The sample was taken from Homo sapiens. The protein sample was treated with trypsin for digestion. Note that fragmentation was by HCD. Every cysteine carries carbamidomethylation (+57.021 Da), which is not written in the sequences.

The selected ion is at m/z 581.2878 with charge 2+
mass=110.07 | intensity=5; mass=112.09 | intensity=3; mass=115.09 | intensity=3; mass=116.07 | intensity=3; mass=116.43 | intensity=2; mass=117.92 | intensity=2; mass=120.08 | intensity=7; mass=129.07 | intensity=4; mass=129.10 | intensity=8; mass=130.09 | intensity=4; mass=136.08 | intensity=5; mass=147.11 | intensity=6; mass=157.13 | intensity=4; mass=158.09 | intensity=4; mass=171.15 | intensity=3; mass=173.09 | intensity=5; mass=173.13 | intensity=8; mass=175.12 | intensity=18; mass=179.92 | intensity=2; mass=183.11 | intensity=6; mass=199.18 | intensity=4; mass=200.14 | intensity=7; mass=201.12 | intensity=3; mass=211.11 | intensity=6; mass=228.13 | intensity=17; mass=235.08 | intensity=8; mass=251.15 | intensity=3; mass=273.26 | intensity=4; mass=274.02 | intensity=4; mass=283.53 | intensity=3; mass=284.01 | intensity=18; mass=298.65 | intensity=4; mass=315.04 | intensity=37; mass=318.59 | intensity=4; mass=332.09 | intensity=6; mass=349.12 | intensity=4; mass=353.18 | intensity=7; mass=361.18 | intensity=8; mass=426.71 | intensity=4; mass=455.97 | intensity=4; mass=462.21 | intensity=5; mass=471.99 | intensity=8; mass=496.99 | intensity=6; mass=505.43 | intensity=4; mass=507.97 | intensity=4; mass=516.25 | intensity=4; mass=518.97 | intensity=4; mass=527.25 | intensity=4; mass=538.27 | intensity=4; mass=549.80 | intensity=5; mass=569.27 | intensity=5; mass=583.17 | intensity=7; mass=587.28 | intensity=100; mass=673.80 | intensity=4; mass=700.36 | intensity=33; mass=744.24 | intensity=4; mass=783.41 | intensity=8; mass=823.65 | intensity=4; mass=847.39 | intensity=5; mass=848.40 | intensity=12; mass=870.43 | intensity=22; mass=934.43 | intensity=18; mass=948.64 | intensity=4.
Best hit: LNSM[+15.9949]LPEGER (confident, 99%)
Formula: C47H80N14O18S | Calculated monoisotopic mass: 1160.5496 Da | Mass error: +9.9 ppm | Backbone bonds with an ion: 6 of 9 | Measured neutral mass: 1160.561 Da
Peaks accounted for: [(175.12, "y1"), (361.18, "y3"), (587.28, "y5"), (700.36, "y6"), (847.39, "y7"), (934.43, "y8"), (228.13, "b2"), (462.21, "b4"), (158.09, "y1-NH3"), (569.27, "y5-H2O"), (783.41, "y7-CH4SO"), (870.43, "y8-CH4SO"), (211.11, "b2-NH3"), (200.14, "a2"), (235.08, "int(SM[+15.9949])"), (349.12, "int(NSM[+15.9949])"), (112.09, "immonium R-NH3")]